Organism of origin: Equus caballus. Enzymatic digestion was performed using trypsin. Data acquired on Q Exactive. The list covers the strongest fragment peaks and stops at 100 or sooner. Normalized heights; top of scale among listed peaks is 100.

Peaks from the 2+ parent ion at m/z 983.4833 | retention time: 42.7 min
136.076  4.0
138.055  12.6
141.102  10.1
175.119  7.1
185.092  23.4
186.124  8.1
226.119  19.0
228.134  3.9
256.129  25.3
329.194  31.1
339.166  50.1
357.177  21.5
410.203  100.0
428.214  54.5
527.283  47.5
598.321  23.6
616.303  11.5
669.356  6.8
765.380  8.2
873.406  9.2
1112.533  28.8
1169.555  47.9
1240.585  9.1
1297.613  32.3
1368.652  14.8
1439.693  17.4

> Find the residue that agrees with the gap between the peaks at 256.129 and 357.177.
The gap amounts to 101.048; the matching residue is threonine (T) at residue mass 101.048.

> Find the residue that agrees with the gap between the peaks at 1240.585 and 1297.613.
The step is 57.028; glycine (G) has residue mass 57.021 and matches it.

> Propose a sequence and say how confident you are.
(+42.01)-AAATAVAAGAGPAAGAESAEGPR, probability 0.99

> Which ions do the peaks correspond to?
- y1, 175.119
- b2, 185.092
- int. AGP, 226.119
- a3, 228.134
- b3, 256.129
- y3, 329.194
- b4-H2O, 339.166
- b4, 357.177
- b5-H2O, 410.203
- b5, 428.214
- b6, 527.283
- b7, 598.321
- y6, 616.303
- b8, 669.356
- y9, 873.406
- y12, 1112.533
- y13, 1169.555
- y14, 1240.585
- y15, 1297.613
- y16, 1368.652
- y17, 1439.693

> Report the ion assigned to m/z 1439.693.
Ion: y17. m/z: 1439.693. Corresponds to the last 17 residues (AAGAGPAAGAESAEGPR), charge 1+.

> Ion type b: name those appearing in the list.
b2, b3, b4, b5, b6, b7 and b8.